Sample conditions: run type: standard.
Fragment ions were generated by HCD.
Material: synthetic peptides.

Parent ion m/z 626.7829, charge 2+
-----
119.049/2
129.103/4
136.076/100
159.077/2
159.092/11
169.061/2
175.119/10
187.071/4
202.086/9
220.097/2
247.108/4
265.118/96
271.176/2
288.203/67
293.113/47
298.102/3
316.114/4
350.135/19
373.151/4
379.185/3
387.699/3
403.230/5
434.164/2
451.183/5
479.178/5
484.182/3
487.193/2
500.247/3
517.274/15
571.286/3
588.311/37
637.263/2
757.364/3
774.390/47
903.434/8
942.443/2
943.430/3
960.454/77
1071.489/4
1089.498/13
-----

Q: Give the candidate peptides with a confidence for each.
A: YEGEWANDLR
Probability: 99%
Could also be: none close

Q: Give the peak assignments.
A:
| m/z | ion |
|---|---|
| 175.119 | y1 |
| 288.203 | y2 |
| 403.230 | y3 |
| 517.274 | y4 |
| 588.311 | y5 |
| 774.390 | y6 |
| 387.699 | y6 2+ |
| 903.434 | y7 |
| 960.454 | y8 |
| 1089.498 | y9 |
| 293.113 | b2 |
| 350.135 | b3 |
| 479.178 | b4 |
| 271.176 | y2-NH3 |
| 500.247 | y4-NH3 |
| 571.286 | y5-NH3 |
| 757.364 | y6-NH3 |
| 379.185 | y6-NH3 2+ |
| 942.443 | y8-H2O |
| 943.430 | y8-NH3 |
| 1071.489 | y9-H2O |
| 265.118 | a2 |
| 451.183 | a4 |
| 159.077 | int. EG-CO |
| 169.061 | int. EG-H2O |
| 187.071 | int. EG |
| 298.102 | int. EGE-H2O |
| 316.114 | int. EGE |
| 373.151 | int. GEW |
| 487.193 | int. WAND |
| 136.076 | Y immonium |
| 159.092 | W immonium |

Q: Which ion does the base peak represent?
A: It is Y immonium at m/z 136.076: the immonium ion of tyrosine.

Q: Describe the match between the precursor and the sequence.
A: Theory gives m/z 626.7833; the error is then -0.6 ppm.

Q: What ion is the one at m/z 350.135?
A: The peak at m/z 350.135 comes from b3, that is, the first 3 residues (YEG), charge 1+.